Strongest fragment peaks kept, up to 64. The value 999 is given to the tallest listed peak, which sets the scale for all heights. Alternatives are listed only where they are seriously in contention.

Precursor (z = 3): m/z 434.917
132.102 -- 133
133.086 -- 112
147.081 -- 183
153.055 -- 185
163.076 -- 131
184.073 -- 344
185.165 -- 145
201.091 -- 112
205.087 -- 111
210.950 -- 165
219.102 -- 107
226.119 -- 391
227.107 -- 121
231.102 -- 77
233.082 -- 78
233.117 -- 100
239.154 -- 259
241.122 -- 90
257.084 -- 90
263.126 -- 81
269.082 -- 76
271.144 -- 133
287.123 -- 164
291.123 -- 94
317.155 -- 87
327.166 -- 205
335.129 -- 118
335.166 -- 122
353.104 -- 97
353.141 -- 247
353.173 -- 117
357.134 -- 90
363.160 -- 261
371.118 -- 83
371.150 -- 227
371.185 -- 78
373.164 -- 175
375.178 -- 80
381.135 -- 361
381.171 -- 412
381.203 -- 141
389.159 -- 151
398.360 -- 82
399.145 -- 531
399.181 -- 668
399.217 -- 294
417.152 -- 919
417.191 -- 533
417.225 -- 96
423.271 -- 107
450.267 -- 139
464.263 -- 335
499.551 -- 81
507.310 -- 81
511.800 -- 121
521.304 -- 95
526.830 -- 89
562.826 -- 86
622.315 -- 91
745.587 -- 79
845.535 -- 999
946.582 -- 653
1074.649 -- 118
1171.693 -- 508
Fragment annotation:
845.535 → y7
946.582 → y8
1171.693 → y10
132.102 → y1
1074.649 → y9
423.271 → y7++
Potential peptides:
* MPQTPHRPLIL (99%)
PTMs: none; Chemical formula: C59H99N17O14S; Intensity explained: 19%; Backbone bonds with an ion: 5 of 10

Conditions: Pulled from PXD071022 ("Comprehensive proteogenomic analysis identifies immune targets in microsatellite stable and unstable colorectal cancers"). Sample: Homo sapiens. The workflow contained no protease digestion step. Mass spectrometer used: Orbitrap Ascend.